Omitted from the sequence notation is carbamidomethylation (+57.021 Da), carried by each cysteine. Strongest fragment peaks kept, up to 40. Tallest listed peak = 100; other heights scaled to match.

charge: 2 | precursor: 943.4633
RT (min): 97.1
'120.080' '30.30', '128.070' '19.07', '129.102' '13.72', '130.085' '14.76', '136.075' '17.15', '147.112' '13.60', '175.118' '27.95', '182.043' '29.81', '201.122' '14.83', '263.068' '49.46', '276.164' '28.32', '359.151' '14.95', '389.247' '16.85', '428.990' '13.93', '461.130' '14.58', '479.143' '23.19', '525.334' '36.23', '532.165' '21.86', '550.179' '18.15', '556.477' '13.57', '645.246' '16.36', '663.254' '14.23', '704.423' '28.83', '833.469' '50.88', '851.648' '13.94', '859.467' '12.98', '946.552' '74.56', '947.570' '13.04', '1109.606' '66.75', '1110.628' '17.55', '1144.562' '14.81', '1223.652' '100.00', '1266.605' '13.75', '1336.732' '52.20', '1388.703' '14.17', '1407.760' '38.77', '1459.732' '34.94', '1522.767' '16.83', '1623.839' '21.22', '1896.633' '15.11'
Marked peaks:
| m/z | ion |
|---|---|
| 175.118 | y1 |
| 276.164 | y2 |
| 389.247 | y3 |
| 704.423 | y6 |
| 833.469 | y7 |
| 946.552 | y8 |
| 1109.606 | y9 |
| 1223.652 | y10 |
| 1336.732 | y11 |
| 1407.760 | y12 |
| 1623.839 | y14 |
| 263.068 | b2 |
| 479.143 | b4 |
| 550.179 | b5 |
| 663.254 | b6 |
| 461.130 | b4-H2O |
| 532.165 | b5-H2O |
| 645.246 | b6-H2O |
| 136.075 | Y immonium |
Best match: DM[Oxidation]TDALNYLETTLLTR (firm, 99%)
Modified residues: oxidation on M2
Formula: C80H132N20O30S
Precursor mass error: -1.0 ppm
Intensity explained: 64%
Bonds covered: 11 of 15
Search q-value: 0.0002
Observed mass: 1884.912 Da
Residues the ladder does not order: D1-M2, T3-D4, T11-L13

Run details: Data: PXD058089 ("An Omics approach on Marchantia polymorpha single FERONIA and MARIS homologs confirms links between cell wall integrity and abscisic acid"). The sample was prepared from Marchantia polymorpha. Enzyme: trypsin. Tandem mass spectra were obtained on Q Exactive Plus by means of HCD fragmentation.